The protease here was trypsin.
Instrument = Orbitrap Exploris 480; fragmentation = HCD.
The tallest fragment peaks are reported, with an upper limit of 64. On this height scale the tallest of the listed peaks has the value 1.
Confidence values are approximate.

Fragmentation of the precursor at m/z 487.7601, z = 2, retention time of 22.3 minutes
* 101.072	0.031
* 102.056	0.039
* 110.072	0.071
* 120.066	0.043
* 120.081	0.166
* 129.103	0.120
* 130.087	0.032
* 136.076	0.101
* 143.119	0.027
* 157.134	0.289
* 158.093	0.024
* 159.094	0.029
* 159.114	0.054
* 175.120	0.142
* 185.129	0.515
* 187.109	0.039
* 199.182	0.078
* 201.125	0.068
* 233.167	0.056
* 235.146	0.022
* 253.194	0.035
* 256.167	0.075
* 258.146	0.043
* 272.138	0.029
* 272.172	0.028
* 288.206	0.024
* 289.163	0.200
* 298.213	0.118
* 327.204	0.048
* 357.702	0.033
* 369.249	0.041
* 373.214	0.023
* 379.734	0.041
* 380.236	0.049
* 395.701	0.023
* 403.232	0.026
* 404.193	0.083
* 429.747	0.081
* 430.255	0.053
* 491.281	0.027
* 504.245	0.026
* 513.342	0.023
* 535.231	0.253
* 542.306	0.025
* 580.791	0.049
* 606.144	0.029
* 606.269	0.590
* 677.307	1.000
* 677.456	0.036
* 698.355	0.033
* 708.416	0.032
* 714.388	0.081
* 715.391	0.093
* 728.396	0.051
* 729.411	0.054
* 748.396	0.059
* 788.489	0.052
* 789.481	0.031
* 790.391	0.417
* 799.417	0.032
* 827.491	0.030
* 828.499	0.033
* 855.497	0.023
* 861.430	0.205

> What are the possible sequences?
{"LAIAAMDGGR": "very high"}

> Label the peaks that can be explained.
175.120 y1 | 289.163 y3 | 404.193 y4 | 535.231 y5 | 606.269 y6 | 677.307 y7 | 790.391 y8 | 395.701 y8++ | 861.430 y9 | 185.129 b2 | 298.213 b3 | 369.249 b4 | 158.093 y1-NH3 | 272.138 y3-NH3 | 157.134 a2 | 256.167 int AIA | 327.204 int AIAA

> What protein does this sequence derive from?
acetyl-CoA C-acetyltransferase (SAMN02745219_03432, A0A1M6MGJ4, Desulfofundulus thermosubterraneus), residues 184 to 193; it is shared, with other genes numbering 1.

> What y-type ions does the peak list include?
y1, y3, y4, y5, y6, y7, y8 and y9.